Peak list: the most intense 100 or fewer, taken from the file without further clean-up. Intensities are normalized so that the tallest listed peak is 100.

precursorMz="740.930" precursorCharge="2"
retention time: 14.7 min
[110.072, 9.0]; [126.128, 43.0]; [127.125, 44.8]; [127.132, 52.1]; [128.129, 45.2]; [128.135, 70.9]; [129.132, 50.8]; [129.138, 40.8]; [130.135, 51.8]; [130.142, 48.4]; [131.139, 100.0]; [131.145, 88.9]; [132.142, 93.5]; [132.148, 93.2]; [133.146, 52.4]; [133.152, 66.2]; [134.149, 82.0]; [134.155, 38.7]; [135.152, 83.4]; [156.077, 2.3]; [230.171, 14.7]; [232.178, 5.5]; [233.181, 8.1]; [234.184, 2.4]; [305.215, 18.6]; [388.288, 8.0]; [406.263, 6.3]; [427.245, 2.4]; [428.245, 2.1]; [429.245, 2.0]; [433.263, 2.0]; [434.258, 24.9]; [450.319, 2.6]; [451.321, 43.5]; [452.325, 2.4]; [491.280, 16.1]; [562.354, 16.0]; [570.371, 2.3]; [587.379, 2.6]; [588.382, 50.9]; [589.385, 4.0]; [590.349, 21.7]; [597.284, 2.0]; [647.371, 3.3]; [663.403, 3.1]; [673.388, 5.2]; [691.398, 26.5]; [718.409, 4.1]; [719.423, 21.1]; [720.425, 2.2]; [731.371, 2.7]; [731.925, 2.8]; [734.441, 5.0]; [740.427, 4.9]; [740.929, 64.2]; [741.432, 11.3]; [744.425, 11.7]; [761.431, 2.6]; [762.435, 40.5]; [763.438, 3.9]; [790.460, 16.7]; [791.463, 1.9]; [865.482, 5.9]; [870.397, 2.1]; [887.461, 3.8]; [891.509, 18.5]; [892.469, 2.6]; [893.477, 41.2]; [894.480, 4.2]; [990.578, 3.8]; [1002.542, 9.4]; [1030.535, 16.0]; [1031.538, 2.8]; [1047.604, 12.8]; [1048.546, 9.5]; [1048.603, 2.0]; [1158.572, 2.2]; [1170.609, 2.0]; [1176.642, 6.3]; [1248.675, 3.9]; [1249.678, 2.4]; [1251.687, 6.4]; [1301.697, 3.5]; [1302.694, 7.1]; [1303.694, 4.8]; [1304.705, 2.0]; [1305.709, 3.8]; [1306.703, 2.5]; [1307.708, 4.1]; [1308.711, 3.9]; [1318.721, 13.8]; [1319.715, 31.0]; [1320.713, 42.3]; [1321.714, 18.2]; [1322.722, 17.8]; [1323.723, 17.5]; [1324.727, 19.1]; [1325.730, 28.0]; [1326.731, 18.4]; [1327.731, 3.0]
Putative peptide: [TMTpro]-EGVTAMHK[TMTpro]
Probability: 99%
Modified residues: a TMTpro tag on the N-terminus and a TMTpro tag on K8
Theoretical neutral mass: 1479.8365 Da
Intensity explained: 83%
Protein: ATPase family AAA domain-containing protein 3A (Atad3a, Q925I1)
Protein positions: 386-393
Observed mass: 1479.845 Da
Order not shown by the fragments: none
Peak annotations: 110.07: immonium H; 126.13: reporter ion; 127.13: reporter ion; 127.13: reporter ion; 128.13: reporter ion; 128.14: reporter ion; 129.13: reporter ion; 129.14: reporter ion; 130.14: reporter ion; 130.14: reporter ion; 131.14: reporter ion; 131.15: reporter ion; 132.14: reporter ion; 132.15: reporter ion; 133.15: reporter ion; 133.15: reporter ion; 134.15: reporter ion; 134.16: reporter ion; 135.15: reporter ion; 305.22: cleaved tag; 406.26: a1; 434.26: b1; 451.32: y1; 452.33: y1+i; 491.28: b2; 562.35: a3; 570.37: y2-18; 588.38: y2; 589.39: y2+i; 590.35: b3; 663.40: a4; 673.39: b4-18; 691.40: b4; 719.42: y3; 720.43: y3+i; 731.93: precursor-18^2; 734.44: a5; 740.93: precursor^2; 741.43: precursor^2+i; 744.43: b5-18; 762.44: b5; 763.44: b5+i; 790.46: y4; 791.46: y4+i; 865.48: a6; 891.51: y5; 893.48: b6; 894.48: b6+i; 990.58: y6; 1002.54: a7; 1030.54: b7; 1031.54: b7+i; 1047.60: y7; 1048.60: y7+i

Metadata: Sample species: Mus musculus. The study examines how protein solubility changes in mouse liver with age, profiling soluble and insoluble (insolubilome) protein fractions. Liver tissue fractions from mice of different ages were TMT 18-plex labelled, pooled and fractionated, so each run holds all conditions. Sample details: run type: fraction series; material: liver; fraction: 40. The peptides result from digestion with trypsin. Instrument: Orbitrap Exploris 480, HCD.